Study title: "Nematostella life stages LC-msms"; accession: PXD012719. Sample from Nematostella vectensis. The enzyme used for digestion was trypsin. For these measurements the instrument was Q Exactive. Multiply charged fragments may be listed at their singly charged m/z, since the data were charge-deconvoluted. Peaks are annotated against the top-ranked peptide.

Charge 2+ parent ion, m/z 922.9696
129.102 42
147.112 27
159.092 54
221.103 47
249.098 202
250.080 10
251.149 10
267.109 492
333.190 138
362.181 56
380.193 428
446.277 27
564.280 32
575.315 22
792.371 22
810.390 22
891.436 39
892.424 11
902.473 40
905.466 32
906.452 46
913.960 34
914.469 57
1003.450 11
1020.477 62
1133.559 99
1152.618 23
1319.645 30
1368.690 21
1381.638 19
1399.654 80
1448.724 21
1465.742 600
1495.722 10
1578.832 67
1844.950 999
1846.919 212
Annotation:
m/z 147.112: y1
m/z 333.190: y2
m/z 446.277: y3
m/z 575.315: y4
m/z 902.473: y7
m/z 1152.618: y9
m/z 1368.690: y11
m/z 1465.742: y12
m/z 1578.832: y13
m/z 267.109: b2
m/z 380.193: b3
m/z 564.280: b5
m/z 1399.654: b12
m/z 129.102: y1-H2O
m/z 1448.724: y12-NH3
m/z 249.098: b2-H2O
m/z 362.181: b3-H2O
m/z 1381.638: b12-H2O
m/z 1495.722: b13-NH3
m/z 913.960: p-H2O++
m/z 914.469: p-NH3++
m/z 251.149: int HI
m/z 159.092: Imm-W
Match: EHIPSEHLNNVEIWK
Certainty: 0.99
Formula: C83H125N23O25 | Calculated mass: 1843.9217 Da | Mass error: +1.6 ppm | Bond coverage: 10 of 14 | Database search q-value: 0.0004 | Taxon: Nematostella vectensis | Precursor neutral mass: 1843.925 Da